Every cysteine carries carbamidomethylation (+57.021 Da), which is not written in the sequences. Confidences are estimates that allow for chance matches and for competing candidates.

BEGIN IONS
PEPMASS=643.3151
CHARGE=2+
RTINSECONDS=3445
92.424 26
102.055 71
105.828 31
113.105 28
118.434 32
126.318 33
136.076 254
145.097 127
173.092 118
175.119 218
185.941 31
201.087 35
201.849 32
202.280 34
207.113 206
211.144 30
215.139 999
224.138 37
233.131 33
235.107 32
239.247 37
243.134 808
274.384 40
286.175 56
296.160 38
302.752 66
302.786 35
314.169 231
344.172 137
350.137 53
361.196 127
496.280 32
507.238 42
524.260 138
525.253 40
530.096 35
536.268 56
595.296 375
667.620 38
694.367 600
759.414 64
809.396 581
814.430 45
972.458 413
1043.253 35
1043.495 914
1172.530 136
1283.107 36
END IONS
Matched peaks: y1 +R 175.119, y2 +W 361.196, y3 +Y 524.260, y4 +A 595.296, y5 +V 694.367, y6 +D 809.396, y7 +Y 972.458, y8 +A 1043.495, y9 +E 1172.530, b2 +LE 243.134, b3 +A 314.169, y2-NH3 344.172, y3-NH3 507.238, b3-H2O 296.160, a2 215.139, a3 286.175, internal-EA-CO 173.092, internal-EA 201.087, internal-AY-CO 207.113, internal-AY 235.107, internal-AYD 350.137, imm. E 102.055, imm. Y 136.076
Proposed peptide: LEAYDVAYWR (0.99)
Elemental formula: C61H84N14O17; Theoretical neutral mass: 1284.6139 Da; Error: +1.4 ppm; Cleavages seen: 9 of 9; Protein's organism: Drosophila melanogaster

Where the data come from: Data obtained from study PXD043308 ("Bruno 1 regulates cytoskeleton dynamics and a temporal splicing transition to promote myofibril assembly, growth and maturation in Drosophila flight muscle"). Organism: Drosophila melanogaster. Sample details: material: flight muscle. The digesting enzyme was trypsin. For these measurements the instrument was Q Exactive HF and fragmentation was done by HCD.